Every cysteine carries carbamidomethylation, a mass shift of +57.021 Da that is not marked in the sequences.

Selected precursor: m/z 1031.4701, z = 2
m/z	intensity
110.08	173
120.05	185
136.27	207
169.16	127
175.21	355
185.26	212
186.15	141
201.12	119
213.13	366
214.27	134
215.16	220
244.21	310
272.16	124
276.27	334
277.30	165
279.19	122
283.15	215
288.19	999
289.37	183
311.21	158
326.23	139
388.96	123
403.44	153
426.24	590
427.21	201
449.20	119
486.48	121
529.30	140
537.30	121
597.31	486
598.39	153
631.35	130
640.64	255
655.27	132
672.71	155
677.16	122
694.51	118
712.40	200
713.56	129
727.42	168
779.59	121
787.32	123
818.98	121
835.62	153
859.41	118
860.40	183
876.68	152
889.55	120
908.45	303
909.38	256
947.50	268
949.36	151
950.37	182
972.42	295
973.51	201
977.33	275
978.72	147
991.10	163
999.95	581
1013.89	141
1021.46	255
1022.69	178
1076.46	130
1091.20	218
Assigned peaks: 110.08: imm. H, 136.27: imm. Y, 175.21: y1, 283.15: a2, 288.19: y2, 311.21: b2, 403.44: y3, 426.24: b3, 427.21: b3 M+1, 597.31: y5, 598.39: y5 M+1, 712.40: y6, 818.98: y14^2, 859.41: y7, 876.68: y15^2, 972.42: y8, 973.51: y8 M+1, 977.33: b8
Proposed peptide: FYDIDEGHILM(ox)DGHDLR
Chance of being right: 0.99
Other possibilities: none found
Mods: oxidation on M11
Mass error: -0.3 ppm
Intensity explained: 38%
Backbone bonds with an ion: 10 of 16
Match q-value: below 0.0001

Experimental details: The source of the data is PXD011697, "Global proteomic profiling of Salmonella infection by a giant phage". Conditions of this sample: organism: Salmonella enterica serovar Typhimurium; material: cells; medium: M9CA medium with glucose. Proteins were digested with trypsin. Tandem mass spectra were obtained on Orbitrap Fusion Lumos. Fragment m/z values are accurate only to about 0.5.